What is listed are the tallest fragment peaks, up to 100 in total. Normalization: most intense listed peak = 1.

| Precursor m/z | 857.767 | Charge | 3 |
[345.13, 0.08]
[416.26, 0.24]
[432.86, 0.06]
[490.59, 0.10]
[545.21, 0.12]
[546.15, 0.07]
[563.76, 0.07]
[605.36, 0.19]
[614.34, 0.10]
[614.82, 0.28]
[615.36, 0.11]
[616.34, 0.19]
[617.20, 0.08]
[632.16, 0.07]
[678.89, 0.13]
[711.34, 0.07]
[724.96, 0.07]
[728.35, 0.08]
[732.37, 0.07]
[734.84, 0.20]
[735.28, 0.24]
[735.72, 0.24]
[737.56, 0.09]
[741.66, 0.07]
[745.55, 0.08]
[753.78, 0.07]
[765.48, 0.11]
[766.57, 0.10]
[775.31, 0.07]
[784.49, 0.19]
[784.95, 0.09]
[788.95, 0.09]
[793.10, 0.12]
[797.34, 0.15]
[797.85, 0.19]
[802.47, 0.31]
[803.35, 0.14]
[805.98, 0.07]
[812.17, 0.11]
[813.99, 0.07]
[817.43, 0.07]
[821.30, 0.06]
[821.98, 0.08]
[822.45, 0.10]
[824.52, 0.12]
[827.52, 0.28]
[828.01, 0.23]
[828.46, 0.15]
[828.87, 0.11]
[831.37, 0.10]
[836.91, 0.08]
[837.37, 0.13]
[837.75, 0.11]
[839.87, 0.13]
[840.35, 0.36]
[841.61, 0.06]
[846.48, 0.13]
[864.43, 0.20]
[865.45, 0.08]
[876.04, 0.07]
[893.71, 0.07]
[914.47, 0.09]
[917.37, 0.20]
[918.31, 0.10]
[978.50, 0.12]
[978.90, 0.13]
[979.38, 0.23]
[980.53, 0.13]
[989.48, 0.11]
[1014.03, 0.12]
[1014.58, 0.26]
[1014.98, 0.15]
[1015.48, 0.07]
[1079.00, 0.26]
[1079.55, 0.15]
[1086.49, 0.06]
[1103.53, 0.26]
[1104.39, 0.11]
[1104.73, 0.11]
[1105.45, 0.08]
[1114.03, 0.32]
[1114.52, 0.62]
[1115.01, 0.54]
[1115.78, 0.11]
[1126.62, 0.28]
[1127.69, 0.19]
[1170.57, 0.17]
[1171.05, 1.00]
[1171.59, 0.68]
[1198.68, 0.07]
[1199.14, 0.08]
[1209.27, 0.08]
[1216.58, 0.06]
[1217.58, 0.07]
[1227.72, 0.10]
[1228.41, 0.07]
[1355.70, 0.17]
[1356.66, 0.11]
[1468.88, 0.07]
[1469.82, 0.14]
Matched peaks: [(345.13, "y3"), (416.26, "y4"), (545.21, "y5"), (616.34, "y6"), (802.47, "y8"), (917.37, "y9"), (1103.53, "y11"), (1216.58, "y12"), (797.34, "y15++"), (765.48, "b4"), (864.43, "b5"), (1126.62, "b7"), (1227.72, "b8"), (1355.70, "b9"), (1468.88, "b10"), (734.84, "b10++"), (828.01, "b12++"), (978.50, "b15++"), (1014.03, "b16++"), (1079.00, "b17++"), (1114.52, "b18++"), (1171.05, "b19++"), (1199.14, "b20++"), (728.35, "y7-NH3"), (1086.49, "y11-NH3"), (846.48, "b5-H2O"), (617.20, "y6 iso1"), (803.35, "y8 iso1"), (865.45, "b5 iso1"), (918.31, "y9 iso1"), (1104.39, "y11 iso1"), (1127.69, "b7 iso1"), (1356.66, "b9 iso1")]
Rank 1: [TMTpro]-ALFEVDFTQLDADGEAEALGR
Confidence in the match: 99%
PTMs: a TMTpro tag on the N-terminus | Elemental formula: C107[13C]7H176N26[15N]2O39 | Calculated monoisotopic mass: 2570.2825 Da | Intensity explained: 41% | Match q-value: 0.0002 | Protein match: L-lysine N6-monooxygenase MbtG (KY5_1976c, A0A291Q6C8) | Position in protein: 144-164 | Species: Streptomyces formicae | Measured neutral mass: 2570.279 Da | Residues whose order the peaks leave open: A1-E4, D11-A12, G14-E15

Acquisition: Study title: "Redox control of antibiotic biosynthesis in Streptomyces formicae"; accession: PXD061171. The sample originates from Streptomyces formicae. Sample details: material: whole-cell biomass; medium: SFM agar; time: 5 days growth. Peptides were generated by digestion with trypsin. Instrument: Orbitrap Eclipse, CID. Fragment m/z values are accurate only to about 0.5.